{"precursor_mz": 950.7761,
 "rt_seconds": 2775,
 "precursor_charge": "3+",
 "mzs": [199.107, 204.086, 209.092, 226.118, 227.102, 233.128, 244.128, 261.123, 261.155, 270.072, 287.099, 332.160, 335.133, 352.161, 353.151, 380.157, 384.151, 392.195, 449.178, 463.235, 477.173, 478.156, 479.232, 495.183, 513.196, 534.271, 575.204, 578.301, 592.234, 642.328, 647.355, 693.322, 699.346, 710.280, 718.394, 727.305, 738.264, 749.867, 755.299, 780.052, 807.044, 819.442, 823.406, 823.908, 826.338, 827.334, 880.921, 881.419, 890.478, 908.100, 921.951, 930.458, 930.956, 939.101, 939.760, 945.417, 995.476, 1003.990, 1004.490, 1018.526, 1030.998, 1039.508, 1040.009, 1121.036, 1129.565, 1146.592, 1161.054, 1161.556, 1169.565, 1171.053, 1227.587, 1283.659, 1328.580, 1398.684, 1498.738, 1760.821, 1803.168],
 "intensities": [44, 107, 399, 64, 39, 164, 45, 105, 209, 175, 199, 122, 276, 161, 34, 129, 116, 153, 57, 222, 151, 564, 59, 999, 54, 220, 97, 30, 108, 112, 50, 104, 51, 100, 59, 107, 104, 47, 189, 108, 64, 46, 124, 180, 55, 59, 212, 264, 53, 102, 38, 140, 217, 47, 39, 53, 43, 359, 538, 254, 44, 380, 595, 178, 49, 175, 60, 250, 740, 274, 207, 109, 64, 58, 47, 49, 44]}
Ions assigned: {"y(2)": 261.155, "y(3)": 392.195, "y(4)": 463.235, "y(5)": 534.271, "y(6)": 647.355, "y(7)": 718.394, "y(8)": 819.442, "y(9)": 890.478, "y(11)": 1018.526, "y(12)": 1146.592, "y(13)": 1283.659, "y(13)^2+": 642.328, "y(14)^2+": 699.346, "y(15)": 1498.738, "y(15)^2+": 749.867, "y(16)^2+": 823.406, "y(17)": 1760.821, "y(17)^2+": 880.921, "y(18)^2+": 930.458, "y(19)^2+": 1003.990, "y(20)^2+": 1039.508, "y(21)^2+": 1121.036, "y(22)^2+": 1169.565, "b(2)": 227.102, "b(5)": 513.196, "b(17)^2+": 945.417, "y(2)-NH3": 244.128, "y(12)-NH3": 1129.565, "y(18)-NH3^2+": 921.951, "y(19)-NH3^2+": 995.476, "y(20)-NH3^2+": 1030.998, "y(22)-NH3^2+": 1161.054, "b(2)-H2O": 209.092, "b(4)-H2O": 380.157, "b(5)-H2O": 495.183, "b(6)-H2O": 592.234, "b(7)-H2O": 755.299, "b(8)-H2O": 826.338, "b(8)-NH3": 827.334, "a(2)": 199.107, "int PY-CO": 233.128, "int PY": 261.123, "int GND": 287.099, "int PYA": 332.160, "int PGND": 384.151, "int PYAF": 479.232, "int PYAFVD": 693.322, "y(16)^2+ 13C": 823.908, "y(17)^2+ 13C": 881.419, "y(18)^2+ 13C": 930.956, "y(19)^2+ 13C": 1004.490, "y(20)^2+ 13C": 1040.009}
Ranked matches:
1) EPGNDPYAFVDFTNHQGAATALAAMNK (99%)
Elemental formula: C125H184N34O41S
Monoisotopic mass: 2849.3079 Da
Backbone bonds with an ion: 22 of 26
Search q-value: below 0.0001
Protein's organism: Nezara viridula

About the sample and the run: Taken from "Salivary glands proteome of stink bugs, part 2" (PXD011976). Sample species: Nezara viridula. Proteins were digested with trypsin. The mass spectrometer was Q Exactive Plus.